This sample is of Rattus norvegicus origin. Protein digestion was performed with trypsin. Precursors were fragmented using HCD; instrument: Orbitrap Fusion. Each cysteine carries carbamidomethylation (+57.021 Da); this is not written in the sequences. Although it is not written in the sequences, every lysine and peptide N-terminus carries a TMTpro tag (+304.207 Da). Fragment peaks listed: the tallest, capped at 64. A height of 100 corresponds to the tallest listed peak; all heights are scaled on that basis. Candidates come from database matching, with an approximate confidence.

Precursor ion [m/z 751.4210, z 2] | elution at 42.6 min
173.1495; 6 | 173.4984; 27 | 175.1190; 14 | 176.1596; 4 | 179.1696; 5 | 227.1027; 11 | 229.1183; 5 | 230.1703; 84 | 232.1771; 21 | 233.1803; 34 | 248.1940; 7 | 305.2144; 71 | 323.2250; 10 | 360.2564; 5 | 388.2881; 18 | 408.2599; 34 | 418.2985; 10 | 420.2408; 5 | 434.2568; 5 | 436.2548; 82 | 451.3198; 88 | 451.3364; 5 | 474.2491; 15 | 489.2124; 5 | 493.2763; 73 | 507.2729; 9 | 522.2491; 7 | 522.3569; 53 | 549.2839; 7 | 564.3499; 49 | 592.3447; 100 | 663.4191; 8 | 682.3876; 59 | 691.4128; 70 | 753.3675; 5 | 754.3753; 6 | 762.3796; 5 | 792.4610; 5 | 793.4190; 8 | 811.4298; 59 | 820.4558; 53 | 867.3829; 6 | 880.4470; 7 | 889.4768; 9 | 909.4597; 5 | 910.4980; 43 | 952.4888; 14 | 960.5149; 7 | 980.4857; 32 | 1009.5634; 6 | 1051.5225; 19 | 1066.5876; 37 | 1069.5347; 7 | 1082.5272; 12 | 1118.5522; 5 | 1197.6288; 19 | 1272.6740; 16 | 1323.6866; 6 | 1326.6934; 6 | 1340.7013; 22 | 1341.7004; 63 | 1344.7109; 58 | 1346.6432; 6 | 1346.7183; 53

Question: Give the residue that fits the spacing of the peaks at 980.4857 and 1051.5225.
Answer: For a gap of 71.0368, the match is alanine (A), with residue mass 71.0371.

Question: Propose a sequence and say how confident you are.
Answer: MGVVECAK
Assignment confidence: 99%

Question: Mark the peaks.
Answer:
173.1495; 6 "?" | 173.4984; 27 "?" | 175.1190; 14 "?" | 176.1596; 4 "?" | 179.1696; 5 "?" | 227.1027; 11 "?" | 229.1183; 5 "internal-VE" | 230.1703; 84 "?" | 232.1771; 21 "?" | 233.1803; 34 "?" | 248.1940; 7 "?" | 305.2144; 71 "cleaved tag" | 323.2250; 10 "?" | 360.2564; 5 "?" | 388.2881; 18 "?" | 408.2599; 34 "a1" | 418.2985; 10 "?" | 420.2408; 5 "?" | 434.2568; 5 "?" | 436.2548; 82 "b1" | 451.3198; 88 "y1" | 451.3364; 5 "?" | 474.2491; 15 "?" | 489.2124; 5 "?" | 493.2763; 73 "b2" | 507.2729; 9 "?" | 522.2491; 7 "?" | 522.3569; 53 "y2" | 549.2839; 7 "?" | 564.3499; 49 "a3" | 592.3447; 100 "b3" | 663.4191; 8 "a4" | 682.3876; 59 "y3" | 691.4128; 70 "b4" | 753.3675; 5 "?" | 754.3753; 6 "?" | 762.3796; 5 "?" | 792.4610; 5 "a5" | 793.4190; 8 "y4-H2O" | 811.4298; 59 "y4" | 820.4558; 53 "b5" | 867.3829; 6 "?" | 880.4470; 7 "?" | 889.4768; 9 "?" | 909.4597; 5 "?" | 910.4980; 43 "y5" | 952.4888; 14 "a6" | 960.5149; 7 "?" | 980.4857; 32 "b6" | 1009.5634; 6 "y6" | 1051.5225; 19 "b7" | 1066.5876; 37 "y7" | 1069.5347; 7 "?" | 1082.5272; 12 "?" | 1118.5522; 5 "?" | 1197.6288; 19 "?" | 1272.6740; 16 "?" | 1323.6866; 6 "?" | 1326.6934; 6 "?" | 1340.7013; 22 "?" | 1341.7004; 63 "?" | 1344.7109; 58 "?" | 1346.6432; 6 "?" | 1346.7183; 53 "?"

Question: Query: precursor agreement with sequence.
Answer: Computed m/z 751.4218, giving -1.0 ppm error.

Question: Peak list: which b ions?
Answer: b1, b2, b3, b4, b5, b6 and b7.

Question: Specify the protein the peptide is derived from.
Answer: Proliferation-associated protein 2G4 (Pa2g4, Q6AYD3), residues 291 to 298.

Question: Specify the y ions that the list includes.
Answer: y1, y2, y3, y4, y5, y6 and y7.